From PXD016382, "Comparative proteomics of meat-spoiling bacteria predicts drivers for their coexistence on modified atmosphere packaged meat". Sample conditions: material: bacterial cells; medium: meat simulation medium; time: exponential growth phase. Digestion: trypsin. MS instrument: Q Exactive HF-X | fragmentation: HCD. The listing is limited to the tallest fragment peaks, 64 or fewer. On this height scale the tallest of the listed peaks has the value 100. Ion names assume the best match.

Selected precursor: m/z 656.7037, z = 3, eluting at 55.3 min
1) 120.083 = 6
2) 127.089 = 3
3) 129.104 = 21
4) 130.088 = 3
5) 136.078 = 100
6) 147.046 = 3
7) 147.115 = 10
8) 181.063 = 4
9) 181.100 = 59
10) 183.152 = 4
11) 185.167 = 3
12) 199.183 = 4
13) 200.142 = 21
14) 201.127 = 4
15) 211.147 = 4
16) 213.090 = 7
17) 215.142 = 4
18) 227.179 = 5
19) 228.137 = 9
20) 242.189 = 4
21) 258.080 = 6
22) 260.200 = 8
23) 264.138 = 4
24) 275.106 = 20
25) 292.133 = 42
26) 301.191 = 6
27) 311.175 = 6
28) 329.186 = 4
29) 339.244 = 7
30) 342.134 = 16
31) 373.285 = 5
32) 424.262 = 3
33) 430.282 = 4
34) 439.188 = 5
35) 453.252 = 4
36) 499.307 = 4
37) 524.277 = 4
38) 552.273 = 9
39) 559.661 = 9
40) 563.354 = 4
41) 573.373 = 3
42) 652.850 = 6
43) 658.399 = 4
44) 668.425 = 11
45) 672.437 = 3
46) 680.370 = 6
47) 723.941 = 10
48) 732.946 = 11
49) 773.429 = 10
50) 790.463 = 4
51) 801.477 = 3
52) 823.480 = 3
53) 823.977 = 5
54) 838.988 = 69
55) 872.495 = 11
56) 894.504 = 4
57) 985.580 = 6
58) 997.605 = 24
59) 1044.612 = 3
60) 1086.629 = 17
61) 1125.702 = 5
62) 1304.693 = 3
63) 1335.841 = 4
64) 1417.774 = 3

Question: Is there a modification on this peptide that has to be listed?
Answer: None.

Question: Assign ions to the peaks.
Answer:
mz,ion
136.078,immonium Y
838.988,y15++
292.133,b2+
997.605,y9+
129.104,y1-H2O+
275.106,b2-NH3+
342.134,int PDE
668.425,y12++
732.946,y13++
147.115,y1+
723.941,y13-H2O++
552.273,int PDEPI
559.661,y15+++
260.200,y2+
339.244,int PIK
213.090,int PD
680.370,int PDEPIK
439.188,int PDEP
1125.702,y10+
373.285,y3+
227.179,int LL
790.463,y14++
499.307,y9++
183.152,int PI-CO
264.138,a2+
211.147,int PI
1335.841,y12+
563.354,y10++
242.189,y2-H2O+
894.504,y16-NH3++
199.183,int LL-CO
801.477,y7+
130.088,y1-NH3+
573.373,y5+
672.437,y6+

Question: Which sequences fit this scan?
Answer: YQPDEPIKPVEVAELLK
Confidence: 0.99